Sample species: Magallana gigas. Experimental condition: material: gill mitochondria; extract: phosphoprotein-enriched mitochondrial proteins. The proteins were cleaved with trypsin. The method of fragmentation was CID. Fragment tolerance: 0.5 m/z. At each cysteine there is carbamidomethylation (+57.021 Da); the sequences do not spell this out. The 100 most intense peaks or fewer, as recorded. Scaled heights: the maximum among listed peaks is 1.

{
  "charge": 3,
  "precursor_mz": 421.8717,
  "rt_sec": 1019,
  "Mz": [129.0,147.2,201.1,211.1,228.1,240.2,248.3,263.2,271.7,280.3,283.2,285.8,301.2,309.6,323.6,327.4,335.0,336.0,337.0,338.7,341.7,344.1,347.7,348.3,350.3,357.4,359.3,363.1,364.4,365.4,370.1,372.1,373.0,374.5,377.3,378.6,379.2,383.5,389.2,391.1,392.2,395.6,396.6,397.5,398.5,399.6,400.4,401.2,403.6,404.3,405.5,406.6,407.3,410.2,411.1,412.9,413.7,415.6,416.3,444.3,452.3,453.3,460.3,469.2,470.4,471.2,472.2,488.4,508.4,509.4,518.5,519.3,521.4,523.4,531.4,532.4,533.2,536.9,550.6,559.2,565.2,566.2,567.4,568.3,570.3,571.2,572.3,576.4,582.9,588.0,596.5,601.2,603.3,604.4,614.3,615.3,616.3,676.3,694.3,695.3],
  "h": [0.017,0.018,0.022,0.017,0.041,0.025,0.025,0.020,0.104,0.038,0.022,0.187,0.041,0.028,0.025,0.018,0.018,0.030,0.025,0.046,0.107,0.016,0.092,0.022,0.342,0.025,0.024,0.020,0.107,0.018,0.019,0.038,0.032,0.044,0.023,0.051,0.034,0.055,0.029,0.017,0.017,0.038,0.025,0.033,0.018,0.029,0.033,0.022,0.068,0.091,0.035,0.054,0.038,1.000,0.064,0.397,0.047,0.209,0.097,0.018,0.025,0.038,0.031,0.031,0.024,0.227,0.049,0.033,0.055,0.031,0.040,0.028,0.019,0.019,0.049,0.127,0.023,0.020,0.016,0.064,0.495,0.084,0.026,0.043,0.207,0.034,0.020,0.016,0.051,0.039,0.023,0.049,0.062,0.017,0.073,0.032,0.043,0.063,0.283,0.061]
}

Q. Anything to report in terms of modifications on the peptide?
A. None to report.

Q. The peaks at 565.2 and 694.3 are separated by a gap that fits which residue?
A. Difference 129.1, in line with glutamate (E) (residue mass 129.0).

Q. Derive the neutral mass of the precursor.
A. Subtract 1.00728 from the m/z and multiply the result by 3: 1262.593 Da.

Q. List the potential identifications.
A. RAENVEGMETK
ID confidence: near certain, 99%

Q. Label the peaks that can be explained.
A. 228.1 -> b2, 285.8 -> b5^2, 347.7 -> y6^2, 350.3 -> b6^2, 471.2 -> b4, 472.2 -> b4+i, 565.2 -> y5, 566.2 -> y5+i, 570.3 -> b5, 571.2 -> b5+i, 694.3 -> y6, 695.3 -> y6+i

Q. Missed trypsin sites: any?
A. Yes; the enzyme missed 1, after R1.

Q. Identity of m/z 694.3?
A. Assignment for m/z 694.3: y6, i.e. the last 6 residues (EGMETK), charge 1+.

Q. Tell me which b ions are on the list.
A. b2, b4, b5 and b6.